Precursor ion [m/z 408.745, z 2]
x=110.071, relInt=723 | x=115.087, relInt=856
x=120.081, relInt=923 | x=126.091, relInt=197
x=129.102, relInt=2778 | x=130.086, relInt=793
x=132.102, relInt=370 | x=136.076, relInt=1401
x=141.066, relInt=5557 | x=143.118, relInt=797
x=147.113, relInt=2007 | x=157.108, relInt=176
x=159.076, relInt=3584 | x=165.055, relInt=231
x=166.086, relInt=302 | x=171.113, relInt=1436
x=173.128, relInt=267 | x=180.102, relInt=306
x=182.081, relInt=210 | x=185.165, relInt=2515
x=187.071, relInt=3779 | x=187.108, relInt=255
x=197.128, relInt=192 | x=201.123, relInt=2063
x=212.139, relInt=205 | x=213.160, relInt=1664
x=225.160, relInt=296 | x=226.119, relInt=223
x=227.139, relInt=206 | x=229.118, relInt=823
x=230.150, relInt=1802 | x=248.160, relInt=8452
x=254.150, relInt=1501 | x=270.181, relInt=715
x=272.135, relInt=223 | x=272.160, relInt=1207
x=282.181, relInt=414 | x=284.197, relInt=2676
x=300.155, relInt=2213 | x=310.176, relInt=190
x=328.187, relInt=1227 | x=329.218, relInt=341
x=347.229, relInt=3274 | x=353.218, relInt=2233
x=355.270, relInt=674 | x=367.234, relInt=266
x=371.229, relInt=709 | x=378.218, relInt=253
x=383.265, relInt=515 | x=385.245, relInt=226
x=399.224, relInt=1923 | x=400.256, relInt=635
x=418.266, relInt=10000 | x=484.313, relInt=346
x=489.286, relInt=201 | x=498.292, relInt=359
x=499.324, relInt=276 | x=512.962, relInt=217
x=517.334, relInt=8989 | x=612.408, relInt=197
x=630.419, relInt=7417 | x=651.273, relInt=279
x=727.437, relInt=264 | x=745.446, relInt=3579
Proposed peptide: ADLVAVTK - confident
Mods: none
Elemental formula: C36H65N9O12
Calculated monoisotopic mass: 815.4753 Da
Intensity explained: 80%
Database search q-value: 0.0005
From protein: Methylmalonic aciduria type A protein, mitochondrial (MMAA, Q8IVH4)
Protein positions: 283-290
Residues whose order the peaks leave open: none
Assigned peaks:
x=110.071, relInt=723, annotation=unknown | x=115.087, relInt=856, annotation=unknown
x=120.081, relInt=923, annotation=unknown | x=126.091, relInt=197, annotation=unknown
x=129.102, relInt=2778, annotation=y1-H2O | x=130.086, relInt=793, annotation=y1-NH3
x=132.102, relInt=370, annotation=unknown | x=136.076, relInt=1401, annotation=unknown
x=141.066, relInt=5557, annotation=unknown | x=143.118, relInt=797, annotation=internal-VA-CO
x=147.113, relInt=2007, annotation=y1 | x=157.108, relInt=176, annotation=unknown
x=159.076, relInt=3584, annotation=a2 | x=165.055, relInt=231, annotation=unknown
x=166.086, relInt=302, annotation=unknown | x=171.113, relInt=1436, annotation=internal-VA
x=173.128, relInt=267, annotation=unknown | x=180.102, relInt=306, annotation=unknown
x=182.081, relInt=210, annotation=unknown | x=185.165, relInt=2515, annotation=internal-LV-CO
x=187.071, relInt=3779, annotation=b2 | x=187.108, relInt=255, annotation=unknown
x=197.128, relInt=192, annotation=unknown | x=201.123, relInt=2063, annotation=y4-NH3++
x=212.139, relInt=205, annotation=unknown | x=213.160, relInt=1664, annotation=internal-LV
x=225.160, relInt=296, annotation=unknown | x=226.119, relInt=223, annotation=unknown
x=227.139, relInt=206, annotation=unknown | x=229.118, relInt=823, annotation=internal-DL
x=230.150, relInt=1802, annotation=y2-H2O | x=248.160, relInt=8452, annotation=y2
x=254.150, relInt=1501, annotation=unknown | x=270.181, relInt=715, annotation=internal-VAV
x=272.135, relInt=223, annotation=unknown | x=272.160, relInt=1207, annotation=a3
x=282.181, relInt=414, annotation=unknown | x=284.197, relInt=2676, annotation=internal-LVA
x=300.155, relInt=2213, annotation=b3 | x=310.176, relInt=190, annotation=unknown
x=328.187, relInt=1227, annotation=internal-DLV | x=329.218, relInt=341, annotation=y3-H2O
x=347.229, relInt=3274, annotation=y3 | x=353.218, relInt=2233, annotation=unknown
x=355.270, relInt=674, annotation=unknown | x=367.234, relInt=266, annotation=unknown
x=371.229, relInt=709, annotation=a4 | x=378.218, relInt=253, annotation=unknown
x=383.265, relInt=515, annotation=internal-LVAV | x=385.245, relInt=226, annotation=unknown
x=399.224, relInt=1923, annotation=b4 | x=400.256, relInt=635, annotation=y4-H2O
x=418.266, relInt=10000, annotation=y4 | x=484.313, relInt=346, annotation=unknown
x=489.286, relInt=201, annotation=unknown | x=498.292, relInt=359, annotation=unknown
x=499.324, relInt=276, annotation=y5-H2O | x=512.962, relInt=217, annotation=unknown
x=517.334, relInt=8989, annotation=y5 | x=612.408, relInt=197, annotation=y6-H2O
x=630.419, relInt=7417, annotation=y6 | x=651.273, relInt=279, annotation=unknown
x=727.437, relInt=264, annotation=y7-H2O | x=745.446, relInt=3579, annotation=y7

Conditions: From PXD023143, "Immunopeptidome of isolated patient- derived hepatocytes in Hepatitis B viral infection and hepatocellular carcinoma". Organism of origin: Homo sapiens. Sample details: extract: HLA-I bound peptides (immunoprecipitation). The peptides were measured without protease digestion. Which instrument and fragmentation? Orbitrap Fusion Lumos and HCD.